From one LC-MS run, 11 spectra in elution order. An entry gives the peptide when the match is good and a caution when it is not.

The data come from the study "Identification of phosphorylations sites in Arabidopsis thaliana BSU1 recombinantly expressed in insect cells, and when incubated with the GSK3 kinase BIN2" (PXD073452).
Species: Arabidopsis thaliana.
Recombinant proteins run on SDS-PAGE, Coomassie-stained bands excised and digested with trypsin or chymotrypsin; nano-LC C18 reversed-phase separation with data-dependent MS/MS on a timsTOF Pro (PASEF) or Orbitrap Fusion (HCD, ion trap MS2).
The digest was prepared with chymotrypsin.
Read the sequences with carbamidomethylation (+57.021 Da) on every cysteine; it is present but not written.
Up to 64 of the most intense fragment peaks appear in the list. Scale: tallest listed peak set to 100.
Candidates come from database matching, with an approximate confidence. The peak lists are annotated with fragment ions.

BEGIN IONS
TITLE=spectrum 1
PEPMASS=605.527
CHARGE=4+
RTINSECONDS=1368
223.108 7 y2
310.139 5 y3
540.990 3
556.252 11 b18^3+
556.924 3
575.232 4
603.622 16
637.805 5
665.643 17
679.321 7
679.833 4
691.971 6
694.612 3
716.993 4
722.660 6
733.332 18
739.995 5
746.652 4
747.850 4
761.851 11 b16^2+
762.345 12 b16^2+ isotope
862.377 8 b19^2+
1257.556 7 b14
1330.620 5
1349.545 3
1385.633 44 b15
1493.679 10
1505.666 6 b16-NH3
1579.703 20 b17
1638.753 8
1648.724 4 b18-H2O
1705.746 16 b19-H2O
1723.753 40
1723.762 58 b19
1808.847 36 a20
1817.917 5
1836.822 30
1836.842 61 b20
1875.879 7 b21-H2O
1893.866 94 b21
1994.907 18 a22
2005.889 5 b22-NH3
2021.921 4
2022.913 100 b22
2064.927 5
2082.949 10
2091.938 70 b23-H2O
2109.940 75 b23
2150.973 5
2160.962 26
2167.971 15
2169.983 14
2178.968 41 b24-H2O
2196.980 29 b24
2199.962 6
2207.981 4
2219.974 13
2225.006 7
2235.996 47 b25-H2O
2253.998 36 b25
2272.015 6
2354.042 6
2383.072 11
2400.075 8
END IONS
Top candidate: GRHGSGSGRSSSSGQHGSGLGESSGF, probability 0.90
Elemental formula: C94H147N37O39; Calculated mass: 2418.0657 Da; Cleavages seen: 12 of 25; Source protein: Hornerin (HRNR, Q86YZ3); Order not fixed by the main ion series: G1-G14

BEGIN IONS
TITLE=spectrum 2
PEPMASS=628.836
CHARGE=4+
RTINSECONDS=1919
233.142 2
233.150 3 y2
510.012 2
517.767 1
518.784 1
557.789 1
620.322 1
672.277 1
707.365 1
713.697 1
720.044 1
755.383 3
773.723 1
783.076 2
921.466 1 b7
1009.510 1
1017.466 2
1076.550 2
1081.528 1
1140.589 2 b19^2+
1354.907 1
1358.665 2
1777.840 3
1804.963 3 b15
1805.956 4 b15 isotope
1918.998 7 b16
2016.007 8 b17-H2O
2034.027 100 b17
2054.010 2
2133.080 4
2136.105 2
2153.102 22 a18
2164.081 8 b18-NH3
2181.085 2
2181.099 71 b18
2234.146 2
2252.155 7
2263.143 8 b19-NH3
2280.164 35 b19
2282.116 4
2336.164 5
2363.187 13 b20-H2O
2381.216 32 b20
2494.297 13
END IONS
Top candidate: KKKYEDEINKRTAAENDFVTL, probability 0.90
Elemental formula: C110H178N30O37; Calculated mass: 2511.2969 Da; Cleavages seen: 7 of 20; Source protein: Keratin, type II cytoskeletal 2 epidermal (KRT2, P35908); Order not fixed by the main ion series: K1-E7, I8-E15

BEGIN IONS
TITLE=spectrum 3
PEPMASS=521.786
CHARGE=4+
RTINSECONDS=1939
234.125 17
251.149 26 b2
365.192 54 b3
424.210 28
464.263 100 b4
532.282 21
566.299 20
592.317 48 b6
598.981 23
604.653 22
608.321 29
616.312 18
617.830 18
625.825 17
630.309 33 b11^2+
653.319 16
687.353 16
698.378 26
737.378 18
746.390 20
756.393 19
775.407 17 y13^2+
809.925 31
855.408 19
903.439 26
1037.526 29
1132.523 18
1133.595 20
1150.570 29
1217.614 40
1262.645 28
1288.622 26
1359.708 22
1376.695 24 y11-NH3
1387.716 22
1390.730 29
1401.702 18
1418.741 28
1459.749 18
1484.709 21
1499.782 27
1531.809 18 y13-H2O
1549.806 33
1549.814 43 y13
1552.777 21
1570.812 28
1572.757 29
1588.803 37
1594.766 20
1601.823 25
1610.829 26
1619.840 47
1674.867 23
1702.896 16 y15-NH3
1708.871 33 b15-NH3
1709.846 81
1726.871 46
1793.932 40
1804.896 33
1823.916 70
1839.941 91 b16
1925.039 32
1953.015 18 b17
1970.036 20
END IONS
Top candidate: IHNVAGVCHRDLKPQNLL, probability 0.90
Elemental formula: C90H150N30O25S; Calculated mass: 2083.1109 Da; Cleavages seen: 8 of 17; Order not fixed by the main ion series: I1-H2, V7-D11, L12-N16

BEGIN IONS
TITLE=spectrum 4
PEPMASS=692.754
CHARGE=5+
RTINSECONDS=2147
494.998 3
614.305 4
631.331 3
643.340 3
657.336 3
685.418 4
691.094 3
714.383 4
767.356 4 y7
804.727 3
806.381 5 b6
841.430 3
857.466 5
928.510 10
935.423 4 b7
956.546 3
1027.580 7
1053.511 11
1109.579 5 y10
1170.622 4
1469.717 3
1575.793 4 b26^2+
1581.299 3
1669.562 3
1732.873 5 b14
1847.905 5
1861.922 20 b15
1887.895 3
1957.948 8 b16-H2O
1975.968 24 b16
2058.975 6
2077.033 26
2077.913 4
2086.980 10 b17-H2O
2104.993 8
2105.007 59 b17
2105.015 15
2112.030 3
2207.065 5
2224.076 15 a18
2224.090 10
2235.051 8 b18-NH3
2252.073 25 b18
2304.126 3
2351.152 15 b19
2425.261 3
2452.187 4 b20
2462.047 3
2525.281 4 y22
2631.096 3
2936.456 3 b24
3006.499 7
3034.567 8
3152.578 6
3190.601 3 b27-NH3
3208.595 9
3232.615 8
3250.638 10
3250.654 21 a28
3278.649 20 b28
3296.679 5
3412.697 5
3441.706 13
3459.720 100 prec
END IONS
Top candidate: RNKYEDEINKRTNAENEFVTIKKDVDGAY, probability 0.99
Elemental formula: C149H235N43O52; Calculated mass: 3458.7066 Da; Cleavages seen: 13 of 28; Source protein: Keratin, type II cytoskeletal 1 (KRT1, P04264); Order not fixed by the main ion series: R1-D6, I8-A14, I21-K22, K23-D24, V25-D26, G27-A28

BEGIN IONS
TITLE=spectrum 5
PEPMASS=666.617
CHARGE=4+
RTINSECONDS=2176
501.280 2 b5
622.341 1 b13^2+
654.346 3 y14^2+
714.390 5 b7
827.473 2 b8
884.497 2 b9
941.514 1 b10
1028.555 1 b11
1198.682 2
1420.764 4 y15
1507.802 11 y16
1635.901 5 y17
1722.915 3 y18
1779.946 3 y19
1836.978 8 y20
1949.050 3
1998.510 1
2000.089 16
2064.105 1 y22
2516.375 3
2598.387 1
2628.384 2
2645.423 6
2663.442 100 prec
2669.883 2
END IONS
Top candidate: GSRSLVNLGGSKSISISVARGGGRGSGF, probability 0.90
Elemental formula: C111H191N39O37; Calculated mass: 2662.4263 Da; Cleavages seen: 10 of 27; Source protein: Keratin, type II cytoskeletal 1 (KRT1, P04264); Order not fixed by the main ion series: G1-L5, S15-F28

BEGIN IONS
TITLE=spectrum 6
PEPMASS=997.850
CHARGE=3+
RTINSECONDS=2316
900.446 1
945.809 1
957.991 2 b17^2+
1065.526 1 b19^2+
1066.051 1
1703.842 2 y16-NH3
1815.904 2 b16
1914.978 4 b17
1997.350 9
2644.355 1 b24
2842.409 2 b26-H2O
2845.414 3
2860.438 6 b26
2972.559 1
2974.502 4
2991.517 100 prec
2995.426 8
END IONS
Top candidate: TKTEELNREVATNSELVQSGKSEISEL, probability 0.60

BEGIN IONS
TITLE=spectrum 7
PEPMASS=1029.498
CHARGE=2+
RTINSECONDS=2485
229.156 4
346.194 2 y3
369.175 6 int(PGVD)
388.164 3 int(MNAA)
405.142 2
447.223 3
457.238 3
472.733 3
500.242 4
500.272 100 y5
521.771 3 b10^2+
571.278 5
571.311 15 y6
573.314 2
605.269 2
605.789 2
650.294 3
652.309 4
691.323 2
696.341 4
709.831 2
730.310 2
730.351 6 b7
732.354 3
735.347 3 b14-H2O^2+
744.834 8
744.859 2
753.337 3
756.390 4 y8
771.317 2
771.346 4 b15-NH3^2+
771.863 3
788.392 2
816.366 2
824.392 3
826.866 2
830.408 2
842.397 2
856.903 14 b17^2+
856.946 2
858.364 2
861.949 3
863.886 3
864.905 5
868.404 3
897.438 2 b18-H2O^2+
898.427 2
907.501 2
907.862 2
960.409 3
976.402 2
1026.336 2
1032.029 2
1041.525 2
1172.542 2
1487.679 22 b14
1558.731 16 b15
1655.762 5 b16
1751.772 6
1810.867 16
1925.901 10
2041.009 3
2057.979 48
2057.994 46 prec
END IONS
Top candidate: RNVSTGDVNVEMNAAPGVDL, probability 0.90
Elemental formula: C84H140N26O32S; Calculated mass: 2056.9848 Da; Cleavages seen: 7 of 19; Source protein: Keratin, type I cytoskeletal 10 (KRT10, P13645); Order not fixed by the main ion series: R1-D7, V8-V10, E11-M12, N13-A14, V18-L20

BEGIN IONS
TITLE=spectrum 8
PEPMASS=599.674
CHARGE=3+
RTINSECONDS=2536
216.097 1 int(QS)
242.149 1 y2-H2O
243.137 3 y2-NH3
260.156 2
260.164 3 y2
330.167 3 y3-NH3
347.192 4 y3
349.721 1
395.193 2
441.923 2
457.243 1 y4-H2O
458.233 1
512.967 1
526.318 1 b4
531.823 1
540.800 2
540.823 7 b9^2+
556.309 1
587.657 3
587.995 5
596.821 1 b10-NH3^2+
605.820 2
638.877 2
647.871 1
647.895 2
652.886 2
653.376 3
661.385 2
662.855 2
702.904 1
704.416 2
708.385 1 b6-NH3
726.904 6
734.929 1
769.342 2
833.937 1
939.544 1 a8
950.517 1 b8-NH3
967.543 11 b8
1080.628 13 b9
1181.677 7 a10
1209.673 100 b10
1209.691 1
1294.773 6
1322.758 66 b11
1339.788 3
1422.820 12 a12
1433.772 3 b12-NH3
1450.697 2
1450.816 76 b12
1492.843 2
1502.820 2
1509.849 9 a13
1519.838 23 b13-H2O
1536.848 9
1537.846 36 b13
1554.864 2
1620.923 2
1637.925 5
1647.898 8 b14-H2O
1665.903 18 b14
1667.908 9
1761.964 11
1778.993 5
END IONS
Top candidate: RRNVQALEIELQSQL, probability 0.99
Elemental formula: C76H133N25O25; Calculated mass: 1795.9904 Da; Cleavages seen: 8 of 14; Source protein: Keratin, type I cytoskeletal 10 (KRT10, P13645); Order not fixed by the main ion series: R1-V4, Q5-E8

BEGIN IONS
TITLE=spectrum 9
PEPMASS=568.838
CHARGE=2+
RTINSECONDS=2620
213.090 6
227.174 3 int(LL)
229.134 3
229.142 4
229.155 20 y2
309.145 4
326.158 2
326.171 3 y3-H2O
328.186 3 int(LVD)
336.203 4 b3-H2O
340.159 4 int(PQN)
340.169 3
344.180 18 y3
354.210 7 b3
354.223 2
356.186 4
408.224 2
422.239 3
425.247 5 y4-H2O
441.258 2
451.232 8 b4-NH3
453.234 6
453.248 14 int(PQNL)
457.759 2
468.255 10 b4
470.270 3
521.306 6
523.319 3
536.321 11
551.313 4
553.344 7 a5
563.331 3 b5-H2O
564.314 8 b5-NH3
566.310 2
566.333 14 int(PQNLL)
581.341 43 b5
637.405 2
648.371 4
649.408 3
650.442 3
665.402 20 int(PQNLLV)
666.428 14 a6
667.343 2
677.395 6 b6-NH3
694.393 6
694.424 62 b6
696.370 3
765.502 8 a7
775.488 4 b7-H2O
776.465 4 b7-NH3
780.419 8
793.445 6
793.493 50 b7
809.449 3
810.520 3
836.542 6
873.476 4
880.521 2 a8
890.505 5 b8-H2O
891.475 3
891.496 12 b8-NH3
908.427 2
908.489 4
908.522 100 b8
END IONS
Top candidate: KPQNLLVDPL, probability 0.99
Elemental formula: C52H89N13O15; Calculated mass: 1135.6601 Da; Cleavages seen: 6 of 9; Order not fixed by the main ion series: K1-Q3, P9-L10

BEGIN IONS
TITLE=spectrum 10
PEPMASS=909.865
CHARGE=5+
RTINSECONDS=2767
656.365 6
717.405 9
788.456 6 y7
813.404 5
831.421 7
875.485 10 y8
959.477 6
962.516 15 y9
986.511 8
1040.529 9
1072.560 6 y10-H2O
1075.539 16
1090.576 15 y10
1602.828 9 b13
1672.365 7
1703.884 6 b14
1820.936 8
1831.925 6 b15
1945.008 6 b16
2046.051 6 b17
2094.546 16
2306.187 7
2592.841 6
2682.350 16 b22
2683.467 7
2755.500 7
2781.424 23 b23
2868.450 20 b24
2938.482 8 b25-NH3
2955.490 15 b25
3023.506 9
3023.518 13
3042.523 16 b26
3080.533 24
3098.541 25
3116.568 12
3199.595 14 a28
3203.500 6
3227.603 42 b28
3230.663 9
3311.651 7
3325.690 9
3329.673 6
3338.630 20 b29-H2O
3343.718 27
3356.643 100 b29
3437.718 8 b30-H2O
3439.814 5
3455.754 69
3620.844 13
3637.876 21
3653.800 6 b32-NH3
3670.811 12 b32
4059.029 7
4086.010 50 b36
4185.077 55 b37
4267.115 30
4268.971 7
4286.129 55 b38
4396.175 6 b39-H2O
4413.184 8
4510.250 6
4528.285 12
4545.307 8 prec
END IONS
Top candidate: IAKNRKDIENQYETQITQIEHEVSSSGQEVQSSAKEVTQL, probability 0.99
Elemental formula: C191H314N56O72; Calculated mass: 4544.2631 Da; Cleavages seen: 19 of 39; Source protein: Keratin, type I cytoskeletal 9 (KRT9, P35527); Order not fixed by the main ion series: I1-E13, Q18-E22, G27-Q28, A34-E36, Q39-L40

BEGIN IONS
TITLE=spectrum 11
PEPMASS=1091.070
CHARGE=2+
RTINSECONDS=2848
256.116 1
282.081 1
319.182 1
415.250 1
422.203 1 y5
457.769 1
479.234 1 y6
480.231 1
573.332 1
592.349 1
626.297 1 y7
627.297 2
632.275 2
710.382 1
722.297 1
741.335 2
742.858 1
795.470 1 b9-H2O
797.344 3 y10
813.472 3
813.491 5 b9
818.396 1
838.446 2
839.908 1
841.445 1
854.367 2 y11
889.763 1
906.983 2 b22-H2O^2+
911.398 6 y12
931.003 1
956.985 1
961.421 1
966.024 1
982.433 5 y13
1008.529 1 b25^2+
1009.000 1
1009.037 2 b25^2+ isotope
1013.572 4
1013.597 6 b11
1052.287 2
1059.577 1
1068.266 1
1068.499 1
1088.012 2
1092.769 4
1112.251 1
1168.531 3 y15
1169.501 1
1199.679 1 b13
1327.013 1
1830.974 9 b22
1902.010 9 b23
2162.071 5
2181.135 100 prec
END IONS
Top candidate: VGLGGTKSISISVAGGGGGFGAAGGF, probability 0.90
Elemental formula: C96H153N27O31; Calculated mass: 2180.1226 Da; Cleavages seen: 12 of 25; Source protein: Keratin, type II cytoskeletal 2 epidermal (KRT2, P35908); Order not fixed by the main ion series: V1-I9, S10-I11, S12-V13